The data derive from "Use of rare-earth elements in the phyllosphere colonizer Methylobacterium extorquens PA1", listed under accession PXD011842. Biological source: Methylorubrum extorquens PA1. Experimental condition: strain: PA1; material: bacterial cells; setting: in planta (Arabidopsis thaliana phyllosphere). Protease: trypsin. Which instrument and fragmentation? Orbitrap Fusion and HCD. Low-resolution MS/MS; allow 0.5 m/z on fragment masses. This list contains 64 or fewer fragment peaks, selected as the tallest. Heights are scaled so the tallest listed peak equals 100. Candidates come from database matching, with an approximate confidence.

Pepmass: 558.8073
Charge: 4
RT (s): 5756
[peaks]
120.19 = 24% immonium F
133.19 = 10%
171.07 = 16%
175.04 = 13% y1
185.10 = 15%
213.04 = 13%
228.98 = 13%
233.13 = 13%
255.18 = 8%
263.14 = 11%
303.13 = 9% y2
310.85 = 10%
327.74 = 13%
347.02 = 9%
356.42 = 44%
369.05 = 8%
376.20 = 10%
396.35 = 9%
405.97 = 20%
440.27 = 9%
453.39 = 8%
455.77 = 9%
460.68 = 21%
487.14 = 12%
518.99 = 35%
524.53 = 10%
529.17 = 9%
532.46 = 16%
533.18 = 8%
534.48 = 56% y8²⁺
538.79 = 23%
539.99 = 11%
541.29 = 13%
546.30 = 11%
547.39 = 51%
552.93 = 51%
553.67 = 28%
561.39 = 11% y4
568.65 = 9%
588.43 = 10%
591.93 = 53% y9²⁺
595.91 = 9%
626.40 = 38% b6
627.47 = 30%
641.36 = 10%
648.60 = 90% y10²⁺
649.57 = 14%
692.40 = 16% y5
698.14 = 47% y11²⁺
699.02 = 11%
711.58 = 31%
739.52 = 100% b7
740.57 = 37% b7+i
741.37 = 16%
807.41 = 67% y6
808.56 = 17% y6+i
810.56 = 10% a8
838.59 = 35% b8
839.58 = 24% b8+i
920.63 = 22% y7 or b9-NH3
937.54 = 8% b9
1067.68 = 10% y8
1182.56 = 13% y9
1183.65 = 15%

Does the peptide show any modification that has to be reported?
No, none.

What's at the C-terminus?
Arginine, symbol R.

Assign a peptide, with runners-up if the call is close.
LRDLAGLVVIDFIDMEEKR
Certainty: 0.99
Runners-up: -

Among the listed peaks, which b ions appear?
b6, b7, b8 and b9.

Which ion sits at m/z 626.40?
For m/z 626.40, the assignment is b6: the first 6 residues (LRDLAG), charge 1+.

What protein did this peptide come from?
Ribonuclease E (rne, A0AAX3WBP7), residues 604 to 622.

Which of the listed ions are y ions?
y1, y2, y4, y5, y6, y8, y9, y10 and y11.